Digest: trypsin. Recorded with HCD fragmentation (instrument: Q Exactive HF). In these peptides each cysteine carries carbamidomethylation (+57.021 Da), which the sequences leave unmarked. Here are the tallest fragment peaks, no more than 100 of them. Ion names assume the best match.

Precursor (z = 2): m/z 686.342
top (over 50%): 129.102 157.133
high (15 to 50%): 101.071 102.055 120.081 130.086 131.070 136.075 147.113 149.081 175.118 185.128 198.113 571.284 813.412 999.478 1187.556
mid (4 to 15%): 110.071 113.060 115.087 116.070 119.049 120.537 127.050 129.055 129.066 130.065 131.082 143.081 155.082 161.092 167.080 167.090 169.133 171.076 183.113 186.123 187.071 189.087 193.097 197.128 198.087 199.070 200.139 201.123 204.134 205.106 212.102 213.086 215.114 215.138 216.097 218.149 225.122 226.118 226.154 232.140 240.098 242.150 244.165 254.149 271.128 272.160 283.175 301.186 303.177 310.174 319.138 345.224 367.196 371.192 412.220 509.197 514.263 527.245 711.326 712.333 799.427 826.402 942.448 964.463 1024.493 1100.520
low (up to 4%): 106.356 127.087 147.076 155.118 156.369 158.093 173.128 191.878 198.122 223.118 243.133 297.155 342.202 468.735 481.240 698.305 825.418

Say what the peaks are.
y1 +K (147.113), y2 +Y (310.174), y3 +G (367.196), y4 +F (514.263), y5 +G (571.284), y6 +K(+114.03) (813.412), y7 +E (942.448), y8 +G (999.478), y9 +T (1100.520), y10 +S (1187.556), b2 +AL (185.128), b3 +S (272.160), y1-H2O (129.102), y1-NH3 (130.086), b3-H2O (254.149), b5-H2O (412.220), a2 (157.133), a3 (244.165), imm. E (102.055), imm. F (120.081), imm. Y (136.075)

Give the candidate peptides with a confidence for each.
{"ALSTGEK(+114.03)GFGYK": 0.90}

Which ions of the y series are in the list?
y1, y2, y3, y4, y5, y6, y7, y8, y9 and y10.

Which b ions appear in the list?
b2 and b3.